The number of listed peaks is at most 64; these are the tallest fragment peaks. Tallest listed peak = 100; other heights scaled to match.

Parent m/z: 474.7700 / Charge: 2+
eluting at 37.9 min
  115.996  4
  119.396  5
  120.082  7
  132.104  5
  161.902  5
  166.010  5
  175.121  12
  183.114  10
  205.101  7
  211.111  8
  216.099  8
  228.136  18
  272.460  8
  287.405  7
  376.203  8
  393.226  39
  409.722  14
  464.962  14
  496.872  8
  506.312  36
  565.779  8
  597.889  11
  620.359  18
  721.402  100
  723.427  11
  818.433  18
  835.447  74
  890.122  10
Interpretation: INTNIFAR
ID confidence: near certain
Error: +6.9 ppm | Bonds covered: 6 of 7 | Measured neutral mass: 947.525 Da | Order not fixed by the main ion series: F6-A7
Assigned peaks: 721.402 -> y(6), 835.447 -> y(7), 393.226 -> y(3), 506.312 -> y(4), 228.136 -> b(2), 620.359 -> y(5), 818.433 -> y(7)-NH3, 175.121 -> y(1), 376.203 -> y(3)-NH3, 216.099 -> internal NT, 211.111 -> b(2)-NH3, 120.082 -> imm F

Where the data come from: Sampled organism(s): Homo sapiens. Spectra were acquired by HCD fragmentation.